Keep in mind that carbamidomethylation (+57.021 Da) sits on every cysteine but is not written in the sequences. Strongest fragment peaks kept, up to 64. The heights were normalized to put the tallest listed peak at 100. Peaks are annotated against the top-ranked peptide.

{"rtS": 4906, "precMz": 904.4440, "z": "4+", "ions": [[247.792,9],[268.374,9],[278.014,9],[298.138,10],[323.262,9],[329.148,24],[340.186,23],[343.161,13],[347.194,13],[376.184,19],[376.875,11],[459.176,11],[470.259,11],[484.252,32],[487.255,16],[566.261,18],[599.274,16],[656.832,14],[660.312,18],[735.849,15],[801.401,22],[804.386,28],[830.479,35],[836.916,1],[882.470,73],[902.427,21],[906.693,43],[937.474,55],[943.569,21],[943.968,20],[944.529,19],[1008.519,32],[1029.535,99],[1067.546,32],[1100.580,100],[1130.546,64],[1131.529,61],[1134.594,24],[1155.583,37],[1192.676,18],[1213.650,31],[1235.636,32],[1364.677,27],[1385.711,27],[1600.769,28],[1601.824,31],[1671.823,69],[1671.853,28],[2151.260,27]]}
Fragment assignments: y3 347.194 | y4 484.252 | y5 599.274 | y8 882.470 | y9 1029.535 | y10 1100.580 | y11 1213.650 | y13 1385.711 | y16 1600.769 | y17 1671.823 | b6 660.312 | b11 1130.546 | internal PLE 340.186 | internal PGST 343.161 | internal FLD 376.184 | internal PLEF 487.255
Leading candidate: LDAGM(ox)RPGSTQPLEFLDVAGGTGDIAFGLLDHAEK
Posterior probability: 90%
Mods: oxidation on M5
Calculated mass: 3613.7723 Da
Cleavages seen: 12 of 34
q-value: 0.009
From protein: 2-methoxy-6-polyprenyl-1,4-benzoquinol methylase, mitochondrial (COQ5, Q59ZE2)
Position in protein: 98-132

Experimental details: The sample comes from Candida albicans. Sample conditions: strain: T0; genotype: wild type; material: cells; medium: YPD; time: exponential phase (OD 1.0-1.5). The proteins were cleaved with trypsin. The spectra were recorded on Q Exactive.